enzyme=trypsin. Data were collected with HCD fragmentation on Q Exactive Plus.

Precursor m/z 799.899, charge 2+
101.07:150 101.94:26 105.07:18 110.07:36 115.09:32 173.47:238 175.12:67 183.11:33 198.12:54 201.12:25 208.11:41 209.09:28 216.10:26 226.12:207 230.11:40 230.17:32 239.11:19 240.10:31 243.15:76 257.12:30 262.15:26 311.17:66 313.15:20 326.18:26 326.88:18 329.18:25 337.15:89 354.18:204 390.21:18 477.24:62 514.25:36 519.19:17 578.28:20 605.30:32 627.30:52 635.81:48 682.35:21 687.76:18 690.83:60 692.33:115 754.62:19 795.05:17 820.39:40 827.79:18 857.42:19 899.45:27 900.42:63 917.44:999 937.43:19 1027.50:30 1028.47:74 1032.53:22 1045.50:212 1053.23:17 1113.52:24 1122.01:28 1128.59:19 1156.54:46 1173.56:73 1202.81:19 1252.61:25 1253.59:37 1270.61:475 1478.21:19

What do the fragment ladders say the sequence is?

With a charge of 2+, the precursor at m/z 799.899 amounts to 1597.783 Da as a neutral molecule.

y series, read from the C-terminus, starting from water plus a proton (19.018):
y1 175.12: +156.10 = R
y2 262.15: +87.03 = S
y3 390.21: +128.06 = Q
y4 477.24: +87.03 = S
y5 605.30: +128.06 = Q
y6 692.33: +87.03 = S
y7 820.39: +128.06 = Q
y8 917.44: +97.05 = P
y9 1045.50: +128.06 = Q
y10 1173.56: +128.06 = Q
y11 1270.61: +97.05 = P
The last y ion falls 328.18 short of MH+, which corresponds to an unread stretch

The b ions, taken from the N-terminus, build up from a proton (1.007):
b2 201.12: +200.11 = a gap consistent with L/I + S, or T + V
b3 329.18: +128.06 = Q
b ion 682.35: +353.17 = an unread stretch

Together the steps give <gap 200.11>QPQQPQSQSQSR, with each open stretch written as its mass.

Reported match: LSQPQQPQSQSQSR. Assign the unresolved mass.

Gap 200.11 -> LS (200.116)
Total: 1597.781 Da calculated, 1597.783 Da from the precursor.

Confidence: almost certain
Peak identities:
- 175.12: y1
- 262.15: y2
- 390.21: y3
- 477.24: y4
- 605.30: y5
- 692.33: y6
- 820.39: y7
- 917.44: y8
- 1045.50: y9
- 1173.56: y10
- 1270.61: y11
- 635.81: y11++
- 201.12: b2
- 329.18: b3
- 682.35: b6
- 900.42: y8-NH3
- 1027.50: y9-H2O
- 1028.47: y9-NH3
- 514.25: y9-H2O++
- 1156.54: y10-NH3
- 578.28: y10-H2O++
- 1252.61: y11-H2O
- 1253.59: y11-NH3
- 627.30: y11-NH3++
- 690.83: y12-H2O++
- 183.11: b2-H2O
- 311.17: b3-H2O
- 198.12: internal-QP-CO
- 216.10: internal-SQ
- 226.12: internal-QP
- 257.12: internal-QQ
- 313.15: internal-SQP
- 354.18: internal-QPQ
- 101.07: immonium Q